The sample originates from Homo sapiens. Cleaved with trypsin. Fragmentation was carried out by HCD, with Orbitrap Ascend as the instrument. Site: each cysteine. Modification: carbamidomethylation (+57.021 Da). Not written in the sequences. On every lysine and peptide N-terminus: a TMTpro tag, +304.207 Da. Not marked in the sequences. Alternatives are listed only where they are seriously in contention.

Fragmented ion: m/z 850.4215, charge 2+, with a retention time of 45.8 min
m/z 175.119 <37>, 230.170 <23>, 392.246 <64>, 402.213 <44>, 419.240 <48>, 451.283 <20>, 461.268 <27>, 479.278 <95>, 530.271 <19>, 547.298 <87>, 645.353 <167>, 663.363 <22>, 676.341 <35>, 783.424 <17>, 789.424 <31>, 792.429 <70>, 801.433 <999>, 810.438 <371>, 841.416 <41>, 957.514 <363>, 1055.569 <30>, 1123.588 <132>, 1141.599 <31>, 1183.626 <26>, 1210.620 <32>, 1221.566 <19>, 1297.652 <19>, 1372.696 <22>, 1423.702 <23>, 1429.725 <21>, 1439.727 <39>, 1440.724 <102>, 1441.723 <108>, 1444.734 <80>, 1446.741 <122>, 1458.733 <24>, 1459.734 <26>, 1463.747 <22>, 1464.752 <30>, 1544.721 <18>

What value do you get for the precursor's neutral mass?
1698.828 Da; that is (m/z − 1.00728) times 2.

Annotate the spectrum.
y1 at 175.119, b1 at 392.246, y3-NH3 at 402.213, y3 at 419.240, a2 at 451.283, b2-H2O at 461.268, b2 at 479.278, y4-NH3 at 530.271, y4 at 547.298, b4-H3PO4 at 645.353, y5 at 676.341, y6 at 789.424, prec-H3PO4++ at 801.433, prec-H2O++ at 841.416, y8 at 957.514, b8-H3PO4 at 1055.569, y10-H3PO4 at 1123.588, b9-H3PO4 at 1183.626, y11-H3PO4 at 1210.620, y10 at 1221.566

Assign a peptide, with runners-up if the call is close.
SSPS[Phospho]PALEQPFR
Conf.: secure

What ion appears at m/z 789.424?
At m/z 789.424: y6, corresponding to the last 6 residues (LEQPFR), charge 1+.

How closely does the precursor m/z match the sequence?
Calculated m/z 850.4224 implies an error of -1.1 ppm.

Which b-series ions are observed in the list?
b1 and b2.